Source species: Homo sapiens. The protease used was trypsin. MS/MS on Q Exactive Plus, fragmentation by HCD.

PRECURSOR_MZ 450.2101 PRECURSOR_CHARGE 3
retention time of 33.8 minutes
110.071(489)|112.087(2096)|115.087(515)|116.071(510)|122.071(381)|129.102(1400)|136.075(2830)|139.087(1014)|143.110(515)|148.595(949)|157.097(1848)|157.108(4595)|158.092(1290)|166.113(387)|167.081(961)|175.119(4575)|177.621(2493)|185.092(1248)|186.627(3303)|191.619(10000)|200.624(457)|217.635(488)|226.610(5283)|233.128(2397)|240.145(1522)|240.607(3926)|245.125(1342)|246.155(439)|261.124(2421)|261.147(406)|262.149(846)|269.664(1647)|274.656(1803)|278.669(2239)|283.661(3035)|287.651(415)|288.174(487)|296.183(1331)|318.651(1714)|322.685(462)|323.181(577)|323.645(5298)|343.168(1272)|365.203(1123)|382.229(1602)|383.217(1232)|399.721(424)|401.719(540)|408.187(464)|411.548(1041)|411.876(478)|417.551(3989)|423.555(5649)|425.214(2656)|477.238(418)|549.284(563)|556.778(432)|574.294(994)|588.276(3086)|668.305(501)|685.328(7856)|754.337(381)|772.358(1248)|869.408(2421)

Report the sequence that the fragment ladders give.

The precursor ion (m/z 450.2101, charge 3+) has a neutral mass of 1347.608 Da.

Starting from water plus a proton (19.018), the y series reads from the C-terminus:
y1 175.119: +156.101 = R
y2 262.149: +87.030 = S
y3 425.214: +163.065 = Y
y4 588.276: +163.062 = Y
y5 685.328: +97.052 = P
y6 772.358: +87.030 = S
y7 869.408: +97.050 = P
Between the last y ion and the whole peptide (MH+): 479.21 = a gap (residues unknown)

That gives [gap 479.21]PSPYYSR; these steps do not settle the rest.

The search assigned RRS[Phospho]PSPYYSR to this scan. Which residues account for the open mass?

479.21 Da is RRS[Phospho], whose residues add up to 479.201.
Whole peptide: calculated 1347.608 Da, measured 1347.608.

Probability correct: 99%
Peak annotations: 112.087 [imm(R-NH3)] | 136.075 [imm(Y)] | 148.595 [b2-NH3²⁺] | 157.097 [int. PS-CO] | 157.108 [b2²⁺] | 158.092 [y1-NH3] | 167.081 [int. PS-H2O] | 175.119 [y1] | 185.092 [int. PS] | 191.619 [b3-H3PO4²⁺] | 233.128 [int. PY-CO] | 240.145 [b4-H3PO4²⁺] | 240.607 [b3²⁺] | 245.125 [y2-NH3] | 261.124 [int. PY] | 262.149 [y2] | 283.661 [b5-H3PO4²⁺] | 296.183 [b2-NH3] | 323.645 [b5-H2O²⁺] | 343.168 [y5²⁺] | 382.229 [b3-H3PO4] | 408.187 [y3-NH3] | 417.551 [p-H3PO4³⁺] | 425.214 [y3] | 588.276 [y4] | 668.305 [y5-NH3] | 685.328 [y5] | 772.358 [y6] | 869.408 [y7]